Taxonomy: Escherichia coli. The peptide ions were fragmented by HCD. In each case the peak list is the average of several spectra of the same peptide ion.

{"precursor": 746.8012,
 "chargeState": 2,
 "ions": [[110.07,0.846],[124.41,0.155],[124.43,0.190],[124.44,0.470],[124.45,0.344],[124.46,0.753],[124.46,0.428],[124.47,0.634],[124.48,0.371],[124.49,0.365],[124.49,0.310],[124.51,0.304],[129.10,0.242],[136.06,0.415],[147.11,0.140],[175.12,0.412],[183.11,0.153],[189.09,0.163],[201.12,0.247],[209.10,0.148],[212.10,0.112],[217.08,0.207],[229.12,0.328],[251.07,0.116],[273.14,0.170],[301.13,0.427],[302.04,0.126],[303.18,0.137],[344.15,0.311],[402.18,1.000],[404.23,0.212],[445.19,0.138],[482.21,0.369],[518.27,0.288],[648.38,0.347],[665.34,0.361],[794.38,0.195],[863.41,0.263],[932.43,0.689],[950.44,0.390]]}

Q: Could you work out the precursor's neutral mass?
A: Neutral mass: 1491.588 Da; formula: (m/z − 1.00728) × 2.

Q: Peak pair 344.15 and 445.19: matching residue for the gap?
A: Gap: 101.04 | Match: threonine (T) | Residue mass: 101.05

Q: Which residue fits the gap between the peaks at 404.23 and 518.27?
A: Gap 114.04: asparagine (N), residue mass 114.04.

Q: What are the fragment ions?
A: 175.12 is y1 +R, 303.18 is y2 +Q, 404.23 is y3 +T, 518.27 is y4 +N, 665.34 is y5 +F, 794.38 is y6 +E, 229.12 is b2 +LD, 344.15 is b3 +D, 445.19 is b4 +T, 863.41 is y7-H3PO4, 950.44 is y8-H3PO4, 201.12 is a2

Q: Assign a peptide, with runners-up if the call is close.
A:
#1 LDDTSS[Phospho]EFNTQR	85%
#2 LDDTS[Phospho]SEFNTQR	10%

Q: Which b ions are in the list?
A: b2, b3 and b4.

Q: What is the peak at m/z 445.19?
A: The ion observed at m/z 445.19 is b4. It represents the first 4 residues (LDDT), charge 1+.

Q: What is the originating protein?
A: Succinate dehydrogenase flavoprotein subunit (sdhA, P0AC41), residues 499 to 510.

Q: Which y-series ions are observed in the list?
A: y1, y2, y3, y4, y5 and y6.